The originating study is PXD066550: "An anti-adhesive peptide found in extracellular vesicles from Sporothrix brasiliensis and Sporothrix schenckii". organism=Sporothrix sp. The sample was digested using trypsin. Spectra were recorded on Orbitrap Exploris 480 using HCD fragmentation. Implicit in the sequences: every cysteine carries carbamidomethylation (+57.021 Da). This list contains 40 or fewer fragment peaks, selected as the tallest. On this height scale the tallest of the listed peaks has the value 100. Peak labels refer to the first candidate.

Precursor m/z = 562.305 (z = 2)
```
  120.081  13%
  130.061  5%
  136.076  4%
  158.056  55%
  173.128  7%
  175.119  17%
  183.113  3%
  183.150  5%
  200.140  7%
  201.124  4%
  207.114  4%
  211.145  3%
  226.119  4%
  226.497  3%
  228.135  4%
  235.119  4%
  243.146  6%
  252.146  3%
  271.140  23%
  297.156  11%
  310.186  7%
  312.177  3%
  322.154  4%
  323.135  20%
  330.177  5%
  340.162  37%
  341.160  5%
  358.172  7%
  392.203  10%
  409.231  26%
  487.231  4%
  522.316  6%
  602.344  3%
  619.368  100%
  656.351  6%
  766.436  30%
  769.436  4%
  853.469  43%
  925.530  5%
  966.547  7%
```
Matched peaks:
175.12,y1+ +R
312.18,y2+ +H
409.23,y3+ +P
522.32,y4+ +L
619.37,y5+ +P
310.19,y5++
766.44,y6+ +F
853.47,y7+ +S
966.55,y8+ +L
158.06,b1+ +(carb)-N
271.14,b2+ +L
358.17,b3+ +S
392.20,y3-NH3+
602.34,y5-NH3+
340.16,b3-H2O+
487.23,b4-H2O+
130.06,a1+
243.15,a2+
330.18,a3+
173.13,internal LS-CO
183.11,internal LS-H2O
183.15,internal PL-CO
201.12,internal LS
211.15,internal PL
235.12,internal PH
120.08,F immonium
Potential peptides:
1) (carb)-NLSFPLPHR (good, 90%)
Modifications: carbamylation on the N-terminus | Calculated mass: 1122.5934 Da | Intensity explained: 84% | Bond coverage: 8 of 8 | Source protein: 60S ribosomal protein L20 (RPL20B, A0ABP0DFL9) | Location: 147-155 | Measured neutral mass: 1122.595 Da